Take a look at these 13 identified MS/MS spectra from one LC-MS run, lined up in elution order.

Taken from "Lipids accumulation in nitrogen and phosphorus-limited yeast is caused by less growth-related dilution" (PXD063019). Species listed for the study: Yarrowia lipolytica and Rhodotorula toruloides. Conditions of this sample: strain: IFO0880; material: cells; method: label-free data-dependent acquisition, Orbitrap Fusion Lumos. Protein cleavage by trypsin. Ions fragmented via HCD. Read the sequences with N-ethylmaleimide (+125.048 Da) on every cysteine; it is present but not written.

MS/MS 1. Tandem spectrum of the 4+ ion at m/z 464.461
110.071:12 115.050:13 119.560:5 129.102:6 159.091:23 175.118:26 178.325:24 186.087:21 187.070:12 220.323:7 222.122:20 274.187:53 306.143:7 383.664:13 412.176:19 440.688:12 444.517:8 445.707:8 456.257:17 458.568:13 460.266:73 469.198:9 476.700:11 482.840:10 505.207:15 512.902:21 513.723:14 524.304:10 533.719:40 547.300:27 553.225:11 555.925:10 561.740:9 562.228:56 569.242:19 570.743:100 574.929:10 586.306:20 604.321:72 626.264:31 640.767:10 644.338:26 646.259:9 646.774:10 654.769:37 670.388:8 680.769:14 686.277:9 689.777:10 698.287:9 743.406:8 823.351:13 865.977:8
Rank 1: GGGEGGRDHGGEGQGSWVR, 99%
Molecular formula: C74H111N29O28
Matched intensity: 60%
Neutral mass: 1853.815 Da
Peak labels:
| m/z | ion |
|---|---|
| 175.118 | y1 |
| 274.187 | y2 |
| 460.266 | y3 |
| 547.300 | y4 |
| 604.321 | y5 |
| 115.050 | b2 |
| 686.277 | b8 |
| 823.351 | b9 |
| 412.176 | b9^2 |
| 440.688 | b10^2 |
| 469.198 | b11^2 |
| 533.719 | b12^2 |
| 562.228 | b13^2 |
| 626.264 | b14^2 |
| 654.769 | b15^2 |
| 698.287 | b16^2 |
| 222.122 | y3-17^2 |
| 586.306 | y5-18 |
| 553.225 | b13-18^2 |
| 646.259 | b15-17^2 |
| 689.777 | b16-17^2 |
| 186.087 | internal-GQ |
| 187.070 | internal-GE |
| 110.071 | immonium H |
| 159.091 | immonium W |

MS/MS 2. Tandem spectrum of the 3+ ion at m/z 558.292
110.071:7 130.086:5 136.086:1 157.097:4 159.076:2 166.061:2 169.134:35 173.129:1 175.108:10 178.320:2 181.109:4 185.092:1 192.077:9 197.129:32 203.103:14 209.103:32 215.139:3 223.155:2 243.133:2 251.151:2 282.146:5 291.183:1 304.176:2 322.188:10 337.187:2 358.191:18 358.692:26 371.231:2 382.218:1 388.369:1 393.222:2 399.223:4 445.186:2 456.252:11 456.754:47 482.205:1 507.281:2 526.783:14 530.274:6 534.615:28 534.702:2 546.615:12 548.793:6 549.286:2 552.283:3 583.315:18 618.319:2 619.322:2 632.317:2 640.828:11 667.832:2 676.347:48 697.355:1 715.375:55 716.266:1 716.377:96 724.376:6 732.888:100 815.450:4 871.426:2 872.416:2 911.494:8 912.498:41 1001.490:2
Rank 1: AHLADAQAANEHLRR, 90%
Molecular formula: C69H113N27O22
Matched intensity: 35%
Neutral mass: 1671.854 Da
Peak labels:
| m/z | ion |
|---|---|
| 291.183 | y4^2 |
| 583.315 | y10^2 |
| 640.828 | y11^2 |
| 676.347 | y12^2 |
| 732.888 | y13^2 |
| 534.615 | y14^3 |
| 209.103 | b2 |
| 322.188 | b3 |
| 393.222 | b4 |
| 632.317 | y11-17^2 |
| 667.832 | y12-17^2 |
| 724.376 | y13-17^2 |
| 304.176 | b3-18 |
| 181.109 | a2 |
| 110.071 | immonium H |
Probable co-eluting peptide: TTPVPSGNAAAK, 2+, precursor 557.30. Ions: b2 203.103, b4 399.223, y7 618.319, y8 715.375, y10 911.494

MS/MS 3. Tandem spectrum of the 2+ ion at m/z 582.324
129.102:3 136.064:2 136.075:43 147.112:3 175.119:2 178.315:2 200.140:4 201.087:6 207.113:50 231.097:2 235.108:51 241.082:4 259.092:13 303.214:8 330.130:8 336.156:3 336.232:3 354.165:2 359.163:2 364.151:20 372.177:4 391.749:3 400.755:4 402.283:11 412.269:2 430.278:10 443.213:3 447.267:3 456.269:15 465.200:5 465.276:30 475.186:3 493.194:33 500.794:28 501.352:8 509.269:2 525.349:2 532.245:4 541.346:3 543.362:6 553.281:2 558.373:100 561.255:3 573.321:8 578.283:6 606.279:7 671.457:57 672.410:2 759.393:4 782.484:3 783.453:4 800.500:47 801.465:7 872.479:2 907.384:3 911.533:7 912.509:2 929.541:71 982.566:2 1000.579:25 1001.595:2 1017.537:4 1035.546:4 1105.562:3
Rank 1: YAEEIGVVRK, 99%
Molecular formula: C52H86N14O16
Matched intensity: 91%
Neutral mass: 1162.633 Da
Peak labels:
| m/z | ion |
|---|---|
| 147.112 | y1 |
| 303.214 | y2 |
| 402.283 | y3 |
| 501.352 | y4 |
| 558.373 | y5 |
| 671.457 | y6 |
| 336.232 | y6^2 |
| 800.500 | y7 |
| 400.755 | y7^2 |
| 929.541 | y8 |
| 465.276 | y8^2 |
| 1000.579 | y9 |
| 500.794 | y9^2 |
| 235.108 | b2 |
| 364.151 | b3 |
| 493.194 | b4 |
| 606.279 | b5 |
| 1017.537 | b9 |
| 509.269 | b9^2 |
| 129.102 | y1-18 |
| 541.346 | y5-17 |
| 782.484 | y7-18 |
| 391.749 | y7-18^2 |
| 911.533 | y8-18 |
| 912.509 | y8-17 |
| 456.269 | y8-18^2 |
| 982.566 | y9-18 |
| 475.186 | b4-18 |
| 207.113 | a2 |
| 336.156 | a3 |
| 465.200 | a4 |
| 578.283 | a5 |
| 573.321 | p-18^2 |
| 201.087 | internal-AE |
| 231.097 | internal-EE-28 |
| 241.082 | internal-EE-18 |
| 259.092 | internal-EE |
| 330.130 | internal-AEE |
| 354.165 | internal-EEI-18 |
| 372.177 | internal-EEI |
| 412.269 | internal-GVVR |
| 443.213 | internal-AEEI |
| 136.075 | immonium Y |

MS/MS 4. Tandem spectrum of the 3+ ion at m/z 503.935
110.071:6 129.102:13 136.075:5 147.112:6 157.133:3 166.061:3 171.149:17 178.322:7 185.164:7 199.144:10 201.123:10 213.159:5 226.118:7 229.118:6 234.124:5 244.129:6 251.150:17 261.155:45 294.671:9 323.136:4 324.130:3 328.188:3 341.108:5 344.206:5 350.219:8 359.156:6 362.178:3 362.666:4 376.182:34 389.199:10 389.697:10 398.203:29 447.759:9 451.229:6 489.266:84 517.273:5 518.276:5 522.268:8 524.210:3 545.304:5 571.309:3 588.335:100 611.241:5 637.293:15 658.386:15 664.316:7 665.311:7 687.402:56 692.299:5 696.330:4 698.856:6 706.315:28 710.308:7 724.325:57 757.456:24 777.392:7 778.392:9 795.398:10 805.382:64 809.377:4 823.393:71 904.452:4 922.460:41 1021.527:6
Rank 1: LAEHADSVVVLDNK, 99%
Molecular formula: C65H108N18O23
Matched intensity: 78%
Neutral mass: 1508.783 Da
Peak labels:
| m/z | ion |
|---|---|
| 147.112 | y1 |
| 261.155 | y2 |
| 376.182 | y3 |
| 489.266 | y4 |
| 588.335 | y5 |
| 294.671 | y5^2 |
| 687.402 | y6 |
| 344.206 | y6^2 |
| 698.856 | y13^2 |
| 451.229 | b4 |
| 226.118 | b4^2 |
| 522.268 | b5 |
| 637.293 | b6 |
| 724.325 | b7 |
| 362.666 | b7^2 |
| 823.393 | b8 |
| 922.460 | b9 |
| 1021.527 | b10 |
| 129.102 | y1-18 |
| 244.129 | y2-17 |
| 359.156 | y3-17 |
| 571.309 | y5-17 |
| 706.315 | b7-18 |
| 805.382 | b8-18 |
| 904.452 | b9-18 |
| 157.133 | a2 |
| 696.330 | a7 |
| 795.398 | a8 |
| 171.149 | internal-VV-28 |
| 185.164 | internal-VL-28 |
| 199.144 | internal-VV |
| 201.123 | internal-LD-28 |
| 213.159 | internal-VL |
| 229.118 | internal-LD |
| 324.130 | internal-HAD |
| 328.188 | internal-VLD |
| 110.071 | immonium H |
Probable co-eluting peptide: LHVLLAEGR, 2+, precursor 504.30. Ions: b2 251.150, b3 350.219, y5 545.304, y6 658.386, y7 757.456

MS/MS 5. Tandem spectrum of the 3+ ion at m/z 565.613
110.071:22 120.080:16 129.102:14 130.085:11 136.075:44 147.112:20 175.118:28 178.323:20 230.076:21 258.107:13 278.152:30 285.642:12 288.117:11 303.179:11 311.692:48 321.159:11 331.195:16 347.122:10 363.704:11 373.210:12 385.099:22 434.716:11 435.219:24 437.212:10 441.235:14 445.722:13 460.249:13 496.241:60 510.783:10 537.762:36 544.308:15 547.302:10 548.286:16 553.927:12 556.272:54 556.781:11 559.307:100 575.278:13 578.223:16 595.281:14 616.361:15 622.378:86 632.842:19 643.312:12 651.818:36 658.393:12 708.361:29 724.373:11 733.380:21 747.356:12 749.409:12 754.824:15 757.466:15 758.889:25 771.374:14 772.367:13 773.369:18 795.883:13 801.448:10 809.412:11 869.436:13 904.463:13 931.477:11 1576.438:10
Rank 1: DNSNFPPVSDPPRPR, 90%
Molecular formula: C73H111N23O24
Matched intensity: 34%
Neutral mass: 1693.817 Da
Peak labels:
| m/z | ion |
|---|---|
| 175.118 | y1 |
| 622.378 | y5 |
| 311.692 | y5^2 |
| 510.783 | y9^2 |
| 559.307 | y10^2 |
| 632.842 | y11^2 |
| 733.380 | y13^2 |
| 230.076 | b2 |
| 578.223 | b5 |
| 303.179 | y5-17^2 |
| 724.373 | y13-18^2 |
| 496.241 | internal-PPVSD |
| 120.080 | immonium F |

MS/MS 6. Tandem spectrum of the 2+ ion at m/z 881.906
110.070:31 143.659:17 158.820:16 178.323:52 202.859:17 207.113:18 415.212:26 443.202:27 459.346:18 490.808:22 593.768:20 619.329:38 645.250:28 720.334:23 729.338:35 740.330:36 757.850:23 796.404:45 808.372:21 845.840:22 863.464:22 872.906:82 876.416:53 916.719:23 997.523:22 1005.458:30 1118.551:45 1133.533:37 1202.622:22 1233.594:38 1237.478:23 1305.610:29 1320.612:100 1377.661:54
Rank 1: FTGHSDLEAADAMELR, 99%
Molecular formula: C74H115N21O27S
Matched intensity: 55%
Neutral mass: 1761.797 Da
Peak labels:
| m/z | ion |
|---|---|
| 619.329 | y5 |
| 876.416 | y8 |
| 1005.458 | y9 |
| 1118.551 | y10 |
| 1233.594 | y11 |
| 1320.612 | y12 |
| 729.338 | y13^2 |
| 757.850 | y14^2 |
| 808.372 | y15^2 |
| 443.202 | b4 |
| 720.334 | y13-18^2 |
| 740.330 | b7-18 |
| 415.212 | a4 |
| 872.906 | p-18^2 |
| 110.070 | immonium H |

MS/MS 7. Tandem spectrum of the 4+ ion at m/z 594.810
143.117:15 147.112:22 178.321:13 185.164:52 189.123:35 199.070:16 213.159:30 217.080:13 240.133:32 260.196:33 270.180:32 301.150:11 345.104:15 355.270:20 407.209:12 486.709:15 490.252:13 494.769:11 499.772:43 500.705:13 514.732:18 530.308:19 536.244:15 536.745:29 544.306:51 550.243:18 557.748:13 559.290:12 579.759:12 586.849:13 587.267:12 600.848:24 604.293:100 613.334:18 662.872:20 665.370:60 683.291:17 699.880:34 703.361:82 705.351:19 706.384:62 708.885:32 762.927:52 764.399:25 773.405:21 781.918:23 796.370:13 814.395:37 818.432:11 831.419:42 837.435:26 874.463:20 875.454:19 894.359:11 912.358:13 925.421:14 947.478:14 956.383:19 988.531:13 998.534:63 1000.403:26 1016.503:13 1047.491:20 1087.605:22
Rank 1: VLGLPHHYGLIESEQVNDDIK, 99%
Molecular formula: C106H166N28O34
Matched intensity: 51%
Neutral mass: 2375.211 Da
Peak labels:
| m/z | ion |
|---|---|
| 147.112 | y1 |
| 260.196 | y2 |
| 490.252 | y4 |
| 604.293 | y5 |
| 703.361 | y6 |
| 831.419 | y7 |
| 1047.491 | y9 |
| 213.159 | b2 |
| 270.180 | b3 |
| 1087.605 | b10 |
| 544.306 | b10^2 |
| 600.848 | b11^2 |
| 665.370 | b12^2 |
| 708.885 | b13^2 |
| 773.405 | b14^2 |
| 837.435 | b15^2 |
| 587.267 | y5-17 |
| 814.395 | y7-17 |
| 407.209 | y7-18^2 |
| 699.880 | b13-18^2 |
| 764.399 | b14-18^2 |
| 185.164 | a2 |
| 199.070 | internal-ES-18 |
| 217.080 | internal-ES |
| 345.104 | internal-NDD |
| 705.351 | internal-PHHYGL |

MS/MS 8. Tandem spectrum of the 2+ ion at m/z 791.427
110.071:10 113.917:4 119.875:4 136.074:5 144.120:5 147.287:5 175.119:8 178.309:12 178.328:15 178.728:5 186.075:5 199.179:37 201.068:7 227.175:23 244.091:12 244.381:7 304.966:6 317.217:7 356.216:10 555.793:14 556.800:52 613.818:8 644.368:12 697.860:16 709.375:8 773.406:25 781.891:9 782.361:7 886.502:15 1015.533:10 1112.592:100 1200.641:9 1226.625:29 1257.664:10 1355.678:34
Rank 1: LIENPELEEQVLR, 99%
Molecular formula: C69H116N18O24
Matched intensity: 69%
Neutral mass: 1580.839 Da
Peak labels:
| m/z | ion |
|---|---|
| 175.119 | y1 |
| 644.368 | y5 |
| 773.406 | y6 |
| 886.502 | y7 |
| 1015.533 | y8 |
| 1112.592 | y9 |
| 556.800 | y9^2 |
| 1226.625 | y10 |
| 613.818 | y10^2 |
| 1355.678 | y11 |
| 227.175 | b2 |
| 356.216 | b3 |
| 199.179 | a2 |
| 244.091 | internal-EN |

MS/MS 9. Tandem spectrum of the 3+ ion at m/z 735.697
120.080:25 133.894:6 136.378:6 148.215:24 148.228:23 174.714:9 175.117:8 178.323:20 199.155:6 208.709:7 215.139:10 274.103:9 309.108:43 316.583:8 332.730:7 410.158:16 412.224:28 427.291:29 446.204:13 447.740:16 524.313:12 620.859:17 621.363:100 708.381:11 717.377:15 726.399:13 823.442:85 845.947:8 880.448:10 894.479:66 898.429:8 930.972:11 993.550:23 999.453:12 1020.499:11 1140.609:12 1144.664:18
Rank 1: DGTATGSSLTSSFVAPSLNAHGK, 90%
Molecular formula: C93H149N27O35
Matched intensity: 43%
Neutral mass: 2204.069 Da
Peak labels:
| m/z | ion |
|---|---|
| 412.224 | y4 |
| 726.399 | y7 |
| 823.442 | y8 |
| 894.479 | y9 |
| 447.740 | y9^2 |
| 993.550 | y10 |
| 1140.609 | y11 |
| 708.381 | y14^2 |
| 880.448 | y18^2 |
| 930.972 | y19^2 |
| 274.103 | b3 |
| 215.139 | internal-LT |
| 120.080 | immonium F |

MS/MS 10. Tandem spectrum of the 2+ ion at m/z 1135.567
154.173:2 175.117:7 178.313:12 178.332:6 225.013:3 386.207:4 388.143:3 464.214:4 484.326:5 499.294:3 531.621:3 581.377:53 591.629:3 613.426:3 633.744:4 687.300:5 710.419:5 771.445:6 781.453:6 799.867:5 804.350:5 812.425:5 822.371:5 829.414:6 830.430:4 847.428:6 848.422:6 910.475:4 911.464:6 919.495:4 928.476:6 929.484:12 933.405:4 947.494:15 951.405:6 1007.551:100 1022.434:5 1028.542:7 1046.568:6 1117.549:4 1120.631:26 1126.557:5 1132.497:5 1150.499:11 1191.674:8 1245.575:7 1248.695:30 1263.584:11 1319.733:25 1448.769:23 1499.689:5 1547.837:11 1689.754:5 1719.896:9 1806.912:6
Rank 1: AYTGASGDVEAGALPEAEPPVLR, 99%
Molecular formula: C99H156N26O35
Matched intensity: 71%
Neutral mass: 2269.119 Da
Peak labels:
| m/z | ion |
|---|---|
| 175.117 | y1 |
| 484.326 | y4 |
| 581.377 | y5 |
| 710.419 | y6 |
| 781.453 | y7 |
| 1007.551 | y9 |
| 1120.631 | y10 |
| 1191.674 | y11 |
| 1248.695 | y12 |
| 1319.733 | y13 |
| 1448.769 | y14 |
| 1547.837 | y15 |
| 1719.896 | y17 |
| 1806.912 | y18 |
| 464.214 | b5 |
| 822.371 | b9 |
| 951.405 | b10 |
| 1022.434 | b11 |
| 1150.499 | b13 |
| 1263.584 | b14 |
| 1689.754 | b18 |
| 804.350 | b9-18 |
| 933.405 | b10-18 |
| 1132.497 | b13-18 |
| 1245.575 | b14-18 |
| 1126.557 | p-18^2 |

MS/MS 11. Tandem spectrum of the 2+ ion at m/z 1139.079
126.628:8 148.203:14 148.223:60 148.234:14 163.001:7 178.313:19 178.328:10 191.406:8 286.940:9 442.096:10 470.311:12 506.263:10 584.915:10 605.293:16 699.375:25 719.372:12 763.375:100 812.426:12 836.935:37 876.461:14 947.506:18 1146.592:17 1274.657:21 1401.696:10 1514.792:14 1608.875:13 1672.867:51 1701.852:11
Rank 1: GLEYAAPTSIQAQAIPSIM(ox)SGR, 90%
Molecular formula: C98H161N27O33S
Matched intensity: 60%
Neutral mass: 2276.143 Da
Peak labels:
| m/z | ion |
|---|---|
| 763.375 | y7 |
| 876.461 | y8 |
| 947.506 | y9 |
| 1146.592 | y11 |
| 1274.657 | y12 |
| 1672.867 | y16 |
| 836.935 | y16^2 |
| 605.293 | b6 |
| 1401.696 | b14 |
| 1514.792 | b15 |
| 699.375 | y7-64 |
| 1608.875 | y16-64 |

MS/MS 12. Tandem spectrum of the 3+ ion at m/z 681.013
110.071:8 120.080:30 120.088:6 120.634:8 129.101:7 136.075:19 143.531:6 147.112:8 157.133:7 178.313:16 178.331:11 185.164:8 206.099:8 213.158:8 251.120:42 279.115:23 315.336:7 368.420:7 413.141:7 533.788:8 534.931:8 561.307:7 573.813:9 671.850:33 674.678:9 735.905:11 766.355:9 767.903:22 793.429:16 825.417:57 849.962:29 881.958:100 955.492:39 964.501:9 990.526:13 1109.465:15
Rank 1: MFLDQM(ox)IRPAEVAAFASK, 90%
Molecular formula: C91H145N23O26S2
Matched intensity: 62%
Neutral mass: 2040.017 Da
Peak labels:
| m/z | ion |
|---|---|
| 147.112 | y1 |
| 990.526 | y10 |
| 573.813 | y11^2 |
| 767.903 | y14^2 |
| 825.417 | y15^2 |
| 881.958 | y16^2 |
| 955.492 | y17^2 |
| 279.115 | b2 |
| 129.101 | y1-18 |
| 735.905 | y14-64^2 |
| 849.962 | y16-64^2 |
| 251.120 | a2 |
| 120.080 | immonium F |

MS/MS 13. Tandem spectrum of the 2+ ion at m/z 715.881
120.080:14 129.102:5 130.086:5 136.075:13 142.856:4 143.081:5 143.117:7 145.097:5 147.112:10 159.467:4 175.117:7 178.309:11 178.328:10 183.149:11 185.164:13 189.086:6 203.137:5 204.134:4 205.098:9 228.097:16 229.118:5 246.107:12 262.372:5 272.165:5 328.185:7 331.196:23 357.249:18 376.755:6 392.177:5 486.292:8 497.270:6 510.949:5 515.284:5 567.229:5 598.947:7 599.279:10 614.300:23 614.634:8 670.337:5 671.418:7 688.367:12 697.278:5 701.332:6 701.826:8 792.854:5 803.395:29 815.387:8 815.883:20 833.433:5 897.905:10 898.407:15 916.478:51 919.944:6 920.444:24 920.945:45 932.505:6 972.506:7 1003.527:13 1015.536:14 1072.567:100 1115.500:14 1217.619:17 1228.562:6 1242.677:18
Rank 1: STGIGVLDAMEPLK, 99%
Molecular formula: C62H107N15O21S
Matched intensity: 41%
Neutral mass: 1429.747 Da
Peak labels:
| m/z | ion |
|---|---|
| 147.112 | y1 |
| 357.249 | y3 |
| 486.292 | y4 |
| 688.367 | y6 |
| 803.395 | y7 |
| 916.478 | y8 |
| 1015.536 | y9 |
| 1072.567 | y10 |
| 1242.677 | y12 |
| 189.086 | b2 |
| 246.107 | b3 |
| 515.284 | b6 |
| 129.102 | y1-18 |
| 130.086 | y1-17 |
| 228.097 | b3-18 |
| 497.270 | b6-18 |
| 328.185 | internal-VLD |